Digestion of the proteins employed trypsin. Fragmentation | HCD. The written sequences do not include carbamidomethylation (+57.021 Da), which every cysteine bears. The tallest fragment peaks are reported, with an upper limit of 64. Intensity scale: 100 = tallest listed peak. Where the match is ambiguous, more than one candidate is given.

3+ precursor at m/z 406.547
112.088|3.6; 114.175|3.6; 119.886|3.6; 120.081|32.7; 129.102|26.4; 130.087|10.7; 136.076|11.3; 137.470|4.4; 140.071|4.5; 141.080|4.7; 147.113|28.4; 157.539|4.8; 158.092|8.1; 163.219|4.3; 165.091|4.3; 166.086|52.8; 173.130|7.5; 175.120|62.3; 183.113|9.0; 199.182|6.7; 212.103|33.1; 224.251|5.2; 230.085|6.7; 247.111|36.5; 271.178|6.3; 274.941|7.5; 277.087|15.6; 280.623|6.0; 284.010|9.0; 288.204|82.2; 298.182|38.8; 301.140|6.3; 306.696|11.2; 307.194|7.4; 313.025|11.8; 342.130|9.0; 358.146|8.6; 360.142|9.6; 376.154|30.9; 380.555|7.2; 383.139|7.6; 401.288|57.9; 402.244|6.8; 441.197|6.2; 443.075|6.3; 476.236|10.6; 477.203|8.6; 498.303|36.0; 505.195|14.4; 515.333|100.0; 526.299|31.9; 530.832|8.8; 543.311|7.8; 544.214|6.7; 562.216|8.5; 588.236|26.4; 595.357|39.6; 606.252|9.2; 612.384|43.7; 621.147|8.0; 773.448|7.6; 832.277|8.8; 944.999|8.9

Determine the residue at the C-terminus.
R (arginine).

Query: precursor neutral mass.
It is 1216.619 Da, since (m/z − 1.00728) × 3 gives that value.

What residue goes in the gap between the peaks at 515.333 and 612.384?
The interval measures 97.051 and matches proline (P), residue mass 97.053.

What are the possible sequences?
VM[Oxidation]EETPNILR
How sure: confident

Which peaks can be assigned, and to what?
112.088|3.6 immonium R-NH3; 114.175|3.6 unassigned; 119.886|3.6 unassigned; 120.081|32.7 unassigned; 129.102|26.4 unassigned; 130.087|10.7 unassigned; 136.076|11.3 unassigned; 137.470|4.4 unassigned; 140.071|4.5 unassigned; 141.080|4.7 unassigned; 147.113|28.4 unassigned; 157.539|4.8 unassigned; 158.092|8.1 y1-NH3; 163.219|4.3 unassigned; 165.091|4.3 unassigned; 166.086|52.8 unassigned; 173.130|7.5 unassigned; 175.120|62.3 y1; 183.113|9.0 b2-CH4SO; 199.182|6.7 unassigned; 212.103|33.1 internal PN; 224.251|5.2 unassigned; 230.085|6.7 unassigned; 247.111|36.5 b2; 271.178|6.3 y2-NH3; 274.941|7.5 unassigned; 277.087|15.6 internal M[Oxidation]E; 280.623|6.0 unassigned; 284.010|9.0 unassigned; 288.204|82.2 y2; 298.182|38.8 y5-NH3++; 301.140|6.3 unassigned; 306.696|11.2 y5++; 307.194|7.4 unassigned; 313.025|11.8 unassigned; 342.130|9.0 internal EET-H2O; 358.146|8.6 b3-H2O; 360.142|9.6 internal EET; 376.154|30.9 b3; 380.555|7.2 unassigned; 383.139|7.6 unassigned; 401.288|57.9 y3; 402.244|6.8 unassigned; 441.197|6.2 b4-CH4SO; 443.075|6.3 unassigned; 476.236|10.6 unassigned; 477.203|8.6 a4; 498.303|36.0 y4-NH3; 505.195|14.4 b4; 515.333|100.0 y4; 526.299|31.9 unassigned; 530.832|8.8 unassigned; 543.311|7.8 unassigned; 544.214|6.7 unassigned; 562.216|8.5 unassigned; 588.236|26.4 b5-H2O; 595.357|39.6 y5-NH3; 606.252|9.2 b5; 612.384|43.7 y5; 621.147|8.0 unassigned; 773.448|7.6 unassigned; 832.277|8.8 unassigned; 944.999|8.9 unassigned

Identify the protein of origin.
Rab11 family-interacting protein 1 (RAB11FIP1, Q6WKZ4), residues 1262 to 1271.

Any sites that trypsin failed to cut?
No site was missed.

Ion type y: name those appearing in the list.
y1, y2, y3, y4 and y5.

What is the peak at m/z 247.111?
m/z 247.111 is labelled b2, which refers to the first 2 residues (VM), charge 1+.